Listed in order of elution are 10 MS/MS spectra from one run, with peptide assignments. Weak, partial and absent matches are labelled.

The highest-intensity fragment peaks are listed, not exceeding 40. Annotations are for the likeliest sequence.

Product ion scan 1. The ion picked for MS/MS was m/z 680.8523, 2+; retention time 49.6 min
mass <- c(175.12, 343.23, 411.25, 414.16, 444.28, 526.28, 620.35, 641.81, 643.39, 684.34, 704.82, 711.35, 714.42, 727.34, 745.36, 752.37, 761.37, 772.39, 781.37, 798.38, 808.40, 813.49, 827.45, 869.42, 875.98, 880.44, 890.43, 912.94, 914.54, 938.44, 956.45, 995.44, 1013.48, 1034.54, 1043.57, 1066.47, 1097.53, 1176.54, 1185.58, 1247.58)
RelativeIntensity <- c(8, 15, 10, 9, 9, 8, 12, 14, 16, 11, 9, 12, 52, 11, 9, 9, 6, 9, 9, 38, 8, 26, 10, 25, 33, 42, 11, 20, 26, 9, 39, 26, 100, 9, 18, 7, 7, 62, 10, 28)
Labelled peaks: y3 +PVK (343.23), y4 +T (444.28), y6 +AQ (643.39), y7 +A (714.42), y8 +V (813.49), y9 +T (914.54), y10 +E (1043.57), b11-H2O (1097.53)
Proposed sequence: STEETVAAQTPVK
P(correct): 0.99
Calculated mass: 1359.6882 Da | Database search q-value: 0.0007 | Neutral mass: 1359.690 Da | Peptide ends: one end was not made by the enzyme

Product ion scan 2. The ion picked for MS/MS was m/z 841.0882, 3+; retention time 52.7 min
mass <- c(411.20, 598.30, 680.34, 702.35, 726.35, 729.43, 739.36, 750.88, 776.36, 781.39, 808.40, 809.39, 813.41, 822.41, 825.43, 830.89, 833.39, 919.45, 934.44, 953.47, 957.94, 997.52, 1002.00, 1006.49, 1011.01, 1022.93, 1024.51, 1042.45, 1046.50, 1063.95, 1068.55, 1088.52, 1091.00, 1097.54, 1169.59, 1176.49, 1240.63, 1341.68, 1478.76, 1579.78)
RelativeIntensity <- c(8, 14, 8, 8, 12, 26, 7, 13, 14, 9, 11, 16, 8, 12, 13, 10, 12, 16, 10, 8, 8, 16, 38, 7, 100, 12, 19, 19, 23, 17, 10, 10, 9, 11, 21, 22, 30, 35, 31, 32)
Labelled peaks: y6 (598.30), y7 +Q (726.35), y8 +V (825.43), y10 +TA (997.52), y11 +A (1068.55), y12 +T (1169.59), y13 +A (1240.63), y14 +T (1341.68), y15 +H (1478.76), y16 +T (1579.78), y21(2+) (1011.01), y8-NH3 (808.40), y16-H2O(2+) (781.39), y21-H2O(2+) (1002.00), y23-NH3(2+) (1088.52), b6-H2O (411.20), b13-H2O (1024.51), b22-NH3(2+) (953.47)
Proposed sequence: AAGGATAPGTSVTHTATATAVQGPPDGR picked at isotope +1
P(correct): 0.90
Calculated mass: 2519.2364 Da | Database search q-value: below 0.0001 | Protein match: non-specific serine/threonine protein kinase (BN1205_069410, V4YXF7) | Organism: Toxoplasma gondii | Neutral mass: 2520.243 Da (M+1 peak)

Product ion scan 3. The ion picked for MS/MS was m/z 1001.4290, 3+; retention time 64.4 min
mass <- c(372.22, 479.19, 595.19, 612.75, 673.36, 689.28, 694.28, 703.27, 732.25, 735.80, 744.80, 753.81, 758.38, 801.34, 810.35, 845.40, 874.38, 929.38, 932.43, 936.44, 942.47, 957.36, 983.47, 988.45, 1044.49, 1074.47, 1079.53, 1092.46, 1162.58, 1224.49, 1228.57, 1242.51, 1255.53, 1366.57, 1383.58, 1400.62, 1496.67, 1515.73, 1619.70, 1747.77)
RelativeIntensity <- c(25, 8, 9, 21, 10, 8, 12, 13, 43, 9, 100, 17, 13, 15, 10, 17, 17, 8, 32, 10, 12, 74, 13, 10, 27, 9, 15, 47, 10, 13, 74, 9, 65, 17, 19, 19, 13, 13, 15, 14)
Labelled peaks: y3 +PQK (372.22), y6 +SVD (673.36), y8 +GD (845.40), y9 +S (932.43), y10 +C[Carbamidomethyl] (1092.46), y11 +Y (1255.53), y12 +Q (1383.58), y13 +L (1496.67), b5 (595.19), b6 +H (732.25), b8 +PQ (957.36), b8(2+) (479.19), b11 +PST (1242.51), b13(2+) +YT (753.81), b14 +L (1619.70), b14(2+) (810.35), b15 +Q (1747.77), b15(2+) (874.38), y12-NH3 (1366.57), b11-H2O (1224.49), b11-H2O(2+) (612.75), b12-H2O(2+) (694.28), b13-H2O(2+) (744.80), b14-H2O(2+) (801.34), a8 (929.38)
Proposed sequence: C[Pyro-carbamidomethyl]GEQHHPQPSTYTLQYC[Carbamidomethyl]SGDSVDPQK
P(correct): 0.35
Neutral mass: 3001.265 Da

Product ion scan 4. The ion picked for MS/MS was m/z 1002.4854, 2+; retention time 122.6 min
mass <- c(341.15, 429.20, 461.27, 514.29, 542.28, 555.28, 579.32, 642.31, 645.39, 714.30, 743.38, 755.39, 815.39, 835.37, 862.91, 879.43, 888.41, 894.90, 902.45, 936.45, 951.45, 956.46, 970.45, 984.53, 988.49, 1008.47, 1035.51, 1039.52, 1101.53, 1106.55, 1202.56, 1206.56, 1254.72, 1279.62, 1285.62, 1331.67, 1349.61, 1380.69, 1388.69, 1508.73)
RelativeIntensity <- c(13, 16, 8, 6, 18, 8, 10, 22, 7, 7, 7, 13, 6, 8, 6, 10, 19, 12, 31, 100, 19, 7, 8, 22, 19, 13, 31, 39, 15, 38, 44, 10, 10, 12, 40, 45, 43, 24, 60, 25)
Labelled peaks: y6 (642.31), y7 +I (755.39), y8 +F (902.45), y9 +H (1039.52), y10 +Y (1202.56), y11 +M[Oxidation] (1349.61), y15(2+) (894.90), b5 (555.28), y11-CH4SO (1285.62), y15-CH4SO(2+) (862.91), y16-H2O(2+) (936.45), internal PDQ (341.15)
Proposed sequence: LTPDQVM[Oxidation]YHFISGYTSK picked at isotope +1
P(correct): 0.99
Calculated mass: 2001.9506 Da | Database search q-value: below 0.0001 | Neutral mass: 2002.956 Da (M+1 peak)

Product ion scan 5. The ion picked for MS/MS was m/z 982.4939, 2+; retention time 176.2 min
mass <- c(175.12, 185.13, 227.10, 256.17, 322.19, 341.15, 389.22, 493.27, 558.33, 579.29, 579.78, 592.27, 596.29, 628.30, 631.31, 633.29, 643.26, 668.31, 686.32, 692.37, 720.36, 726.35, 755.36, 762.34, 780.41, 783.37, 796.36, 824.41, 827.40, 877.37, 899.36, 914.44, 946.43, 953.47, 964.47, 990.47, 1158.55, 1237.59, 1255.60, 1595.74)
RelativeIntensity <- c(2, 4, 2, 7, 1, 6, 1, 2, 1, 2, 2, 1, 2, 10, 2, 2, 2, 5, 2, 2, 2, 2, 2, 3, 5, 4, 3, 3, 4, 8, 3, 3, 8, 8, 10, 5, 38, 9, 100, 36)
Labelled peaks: y6 (877.37), y7 +I (990.47), y9 +PA (1158.55), y9(2+) (579.78), y10 +P (1255.60), y10(2+) (628.30), y13 +PEN (1595.74), b2 +LA (185.13), b3 +A (256.17), y10-H2O (1237.59), b7-NH3 (692.37), internal PE (227.10), internal PEN (341.15), internal PAIDW[Dioxidation]A (686.32)
Proposed sequence: LAALPENPPAIDW[Dioxidation]AYYK
P(correct): 0.80
Neutral mass: 1962.973 Da

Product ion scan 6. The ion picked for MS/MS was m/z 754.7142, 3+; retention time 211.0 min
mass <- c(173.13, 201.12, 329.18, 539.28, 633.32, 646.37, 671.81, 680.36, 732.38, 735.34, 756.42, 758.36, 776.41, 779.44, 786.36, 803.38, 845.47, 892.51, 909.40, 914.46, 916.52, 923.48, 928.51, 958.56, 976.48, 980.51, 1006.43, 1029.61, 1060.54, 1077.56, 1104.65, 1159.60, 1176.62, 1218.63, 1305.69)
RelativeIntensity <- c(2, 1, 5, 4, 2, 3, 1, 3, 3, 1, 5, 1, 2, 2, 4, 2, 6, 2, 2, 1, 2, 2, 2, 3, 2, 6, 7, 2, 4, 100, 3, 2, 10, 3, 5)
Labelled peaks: y5 (633.32), y6 +V (732.38), y7 +L (845.47), y8 +I (958.56), y10 +EM (1218.63), b7 (786.36), b8 +K (914.46), a7 (758.36)
Proposed sequence: C[Carbamidomethyl]RPDGSLKEEMILVC[Carbamidomethyl]NALR picked at isotope +1
P(correct): 0.90
Calculated mass: 2260.1126 Da | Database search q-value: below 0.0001 | Protein match: Coatomer subunit beta (BN1205_085900, B9QPA4) | Organism: Toxoplasma gondii | Neutral mass: 2261.121 Da (M+1 peak)

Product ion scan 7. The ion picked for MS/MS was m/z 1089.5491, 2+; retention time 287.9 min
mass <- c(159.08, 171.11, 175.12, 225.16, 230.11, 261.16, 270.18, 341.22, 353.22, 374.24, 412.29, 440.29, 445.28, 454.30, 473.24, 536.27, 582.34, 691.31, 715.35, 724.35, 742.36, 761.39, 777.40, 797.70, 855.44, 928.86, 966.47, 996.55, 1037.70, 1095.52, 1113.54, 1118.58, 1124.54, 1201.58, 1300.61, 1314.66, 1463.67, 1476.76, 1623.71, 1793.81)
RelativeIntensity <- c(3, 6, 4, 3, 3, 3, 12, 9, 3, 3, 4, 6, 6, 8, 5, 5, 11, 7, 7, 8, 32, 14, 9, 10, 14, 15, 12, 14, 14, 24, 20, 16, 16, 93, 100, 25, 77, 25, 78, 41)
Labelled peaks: y3 +GGK (261.16), y4 +L (374.24), y5 +A (445.28), y6 +H (582.34), y7 +C[Carbamidomethyl] (742.36), y8 +I (855.44), y12 (1300.61), y13 +Y (1463.67), y14 +C[Carbamidomethyl] (1623.71), y16 +GI (1793.81), b2 +VA (171.11), b3 +V (270.18), b5 +LG (440.29), y9-H2O (966.47), y10-NH3 (1095.52), a5 (412.29), internal AVLG (341.22)
Proposed sequence: VAVLGIC[Carbamidomethyl]YGMQEIC[Carbamidomethyl]HALGGK picked at isotope +2
P(correct): 0.99
Calculated mass: 2175.0639 Da | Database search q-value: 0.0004 | Neutral mass: 2177.084 Da (M+2 peak)

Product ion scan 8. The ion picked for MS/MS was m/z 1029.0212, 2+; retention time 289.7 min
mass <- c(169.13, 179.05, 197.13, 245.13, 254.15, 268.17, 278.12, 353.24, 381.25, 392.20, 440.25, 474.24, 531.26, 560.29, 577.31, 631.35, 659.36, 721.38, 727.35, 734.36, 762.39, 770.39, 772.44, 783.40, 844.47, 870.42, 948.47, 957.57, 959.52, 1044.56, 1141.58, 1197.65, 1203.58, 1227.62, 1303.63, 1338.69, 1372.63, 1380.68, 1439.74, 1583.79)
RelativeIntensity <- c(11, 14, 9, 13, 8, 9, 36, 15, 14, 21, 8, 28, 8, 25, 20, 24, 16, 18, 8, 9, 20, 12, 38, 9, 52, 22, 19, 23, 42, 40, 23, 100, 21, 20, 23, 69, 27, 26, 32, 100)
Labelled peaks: y1 +C[Carbamidomethyl] (179.05), y2 +V (278.12), y4 +PV (474.24), y5 +G (531.26), b5 (577.31), b8 +PGL (844.47), b9 +I (957.57), b12 +SYM (1338.69), b13 +T (1439.74), b15 +SG (1583.79), b5-NH3 (560.29), b15-H2O(2+) (783.40), internal PV-CO (169.13), internal PV (197.13), internal PF (245.13), internal GPV (254.15), internal PGL (268.17), internal PGLI (381.25), internal PFF (392.20), internal PFFPGL (659.36)
Proposed sequence: GKPFFPGLISYMTSGPVVC[Carbamidomethyl]
P(correct): 0.99
Calculated mass: 2056.0162 Da | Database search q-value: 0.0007 | Protein match: Nucleoside diphosphate kinase (BN1205_050530, B9Q287) | Organism: Toxoplasma gondii | Neutral mass: 2056.028 Da | Peptide ends: one end was not made by the enzyme

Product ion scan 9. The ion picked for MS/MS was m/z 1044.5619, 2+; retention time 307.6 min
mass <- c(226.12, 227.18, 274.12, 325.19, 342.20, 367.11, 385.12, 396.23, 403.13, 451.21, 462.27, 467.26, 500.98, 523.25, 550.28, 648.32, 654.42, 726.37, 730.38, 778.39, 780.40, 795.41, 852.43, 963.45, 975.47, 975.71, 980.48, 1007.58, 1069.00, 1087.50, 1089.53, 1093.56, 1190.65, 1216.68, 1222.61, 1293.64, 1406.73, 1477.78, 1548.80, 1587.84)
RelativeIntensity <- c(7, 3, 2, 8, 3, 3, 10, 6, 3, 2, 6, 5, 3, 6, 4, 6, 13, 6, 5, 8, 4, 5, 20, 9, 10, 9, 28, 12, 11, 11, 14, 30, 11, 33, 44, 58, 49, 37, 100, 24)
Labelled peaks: y4 (462.27), y7 +FAD (795.41), y8 +G (852.43), y9 +Q (980.48), y10 +L (1093.56), y11 +E (1222.61), y12 +A (1293.64), y13 +L (1406.73), y14 +A (1477.78), y15 +A (1548.80), y9-NH3 (963.45), y14-H2O(2+) (730.38), internal PQ (226.12), internal PQV (325.19), internal PQVA (396.23), internal PQVAA (467.26)
Proposed sequence: ITPQVAALAELQGFADTVSR picked at isotope +1
P(correct): 0.95
Calculated mass: 2086.1059 Da | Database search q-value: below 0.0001 | Protein match: Mitochondrial import inner membrane translocase subunit (BN1205_073530, B9QB16) | Organism: Toxoplasma gondii | Neutral mass: 2087.109 Da (M+1 peak)

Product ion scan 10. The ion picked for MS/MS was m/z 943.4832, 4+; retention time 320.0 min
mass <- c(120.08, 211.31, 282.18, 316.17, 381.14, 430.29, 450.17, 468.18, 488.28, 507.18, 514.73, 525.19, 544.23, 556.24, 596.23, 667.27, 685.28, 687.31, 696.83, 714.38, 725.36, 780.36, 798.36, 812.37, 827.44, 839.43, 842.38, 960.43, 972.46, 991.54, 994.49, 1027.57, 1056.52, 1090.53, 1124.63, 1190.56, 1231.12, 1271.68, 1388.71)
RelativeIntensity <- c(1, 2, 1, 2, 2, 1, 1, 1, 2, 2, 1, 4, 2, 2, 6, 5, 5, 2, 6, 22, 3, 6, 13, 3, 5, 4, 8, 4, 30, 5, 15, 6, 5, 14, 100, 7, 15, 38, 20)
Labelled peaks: y4 (488.28), y6 +PE (714.38), y9 +SLL (1027.57), y10 +P (1124.63), y11 +F (1271.68), y18(2+) (1090.53), y21(2+) +PIA (1231.12), y24(2+) +PAF (1388.71), b8 (685.28), b9 +L (798.36), b11 +PV (994.49), b4-H2O (381.14), b5-H2O (468.18), b6-H2O (525.19), b7-H2O (596.23), b8-H2O (667.27), b9-H2O (780.36), internal ALP (282.18), internal PAF (316.17), F immonium (120.08)
Proposed sequence: EPGDSGAALPVPAFPIAYHDDQHLFPSLLPEIEAR picked at isotope +1
P(correct): 0.90
Calculated mass: 3768.8788 Da | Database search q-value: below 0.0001 | Neutral mass: 3769.904 Da (M+1 peak)

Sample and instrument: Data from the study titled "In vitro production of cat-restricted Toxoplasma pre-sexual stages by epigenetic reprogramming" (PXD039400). The study covers Homo sapiens and Toxoplasma gondii RH. Sample details: strain: RH AP2XII-1 mAID / AP2XI-2 mAID; material: infected human foreskin fibroblast cells; genotype: AP2XII-1 and AP2XI-2 conditional double knockdown (auxin-inducible degron); treatment: indole-3-acetic acid (AP2 depletion); time: 48 h; medium: DMEM with 10% fetal bovine serum. enzyme=trypsin. For these measurements the instrument was Q Exactive HF.